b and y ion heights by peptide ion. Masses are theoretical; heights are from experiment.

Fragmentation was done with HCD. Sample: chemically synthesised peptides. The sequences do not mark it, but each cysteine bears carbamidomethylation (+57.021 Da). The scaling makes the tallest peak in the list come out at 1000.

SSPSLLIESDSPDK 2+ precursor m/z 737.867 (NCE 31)
147.113,60 <y1+>;175.071,100 <b2+>;262.140,20 <y2+>;359.156,40 <b4+>;359.193,260 <y3+>;446.225,310 <y4+>;
472.240,80 <b5+>;561.251,70 <y5+>;585.324,50 <b6+>;648.284,290 <y6+>;650.835,520 <y12++>;694.351,20 <y13++>;
777.326,670 <y7+>;890.410,1000 <y8+>;1003.494,790 <y9+>;1116.578,280 <y10+>;1203.610,270 <y11+>;1213.595,50 <b12+>;
1300.663,160 <y12+>

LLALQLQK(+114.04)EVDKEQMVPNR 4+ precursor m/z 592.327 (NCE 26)
175.119,20 <y1+>;227.175,280 <b2+>;298.213,80 <b3+>;386.215,230 <y3+>;485.283,80 <y4+>;501.263,60 <y8++>;
529.603,30 <y12+++>;539.355,30 <b5+>;558.777,60 <y9++>;572.290,20 <y13+++>;584.328,10 <b14+++>;608.311,70 <y10++>;
609.984,50 <y14+++>;616.324,110 <y5+>;652.670,150 <y15+++>;672.832,120 <y11++>;690.365,230 <y16+++>;714.044,1000 <y17+++>;
744.382,70 <y6+>;751.739,280 <y18+++>;793.901,180 <y12++>;857.931,160 <y13++>;873.425,50 <y7+>;914.473,290 <y14++>;
978.502,170 <y15++>;1035.044,20 <y16++>

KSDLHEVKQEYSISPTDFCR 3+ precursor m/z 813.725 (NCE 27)
175.119,91 <y1+>;331.161,91 <b3+>;398.176,159 <y6++>;441.692,45 <y7++>;444.245,68 <b4+>;482.218,182 <y3+>;
533.288,114 <b9++>;581.304,136 <b5+>;597.245,45 <y4+>;597.809,250 <b10++>;679.341,318 <b11++>;698.293,68 <y5+>;
710.347,136 <b6+>;722.857,364 <b12++>;779.399,386 <b13++>;795.345,1000 <y6+>;809.415,295 <b7+>;815.880,68 <y13++>;
822.915,455 <b14++>;865.414,23 <y14++>;882.377,932 <y7+>;929.936,45 <y15++>;937.510,91 <b8+>;979.479,68 <b17++>;
995.461,227 <y8+>;998.465,114 <y16++>;1055.007,45 <y17++>;1082.494,295 <y9+>;1156.037,45 <y19++>;1245.557,136 <y10+>;
1374.599,45 <y11+>

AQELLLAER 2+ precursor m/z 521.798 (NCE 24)
175.119,30 <y1+>;200.103,590 <b2+>;304.162,60 <y2+>;329.146,250 <b3+>;375.199,200 <y3+>;442.230,140 <b4+>;
486.280,50 <y8++>;488.283,360 <y4+>;555.314,80 <b5+>;601.367,400 <y5+>;668.398,30 <b6+>;714.451,350 <y6+>;
843.493,1000 <y7+>

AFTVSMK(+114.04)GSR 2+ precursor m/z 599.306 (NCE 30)
175.119,50 <y1+>;219.113,250 <b2+>;262.151,10 <y2+>;319.172,150 <y3+>;320.160,230 <b3+>;346.679,20 <y5++>;
390.195,40 <y6++>;419.229,20 <b4+>;439.729,40 <y7++>;490.253,110 <y8++>;561.310,140 <y4+>;563.787,40 <y9++>;
692.351,170 <y5+>;779.383,1000 <y6+>;878.451,340 <y7+>;879.439,90 <b7+>;979.499,470 <y8+>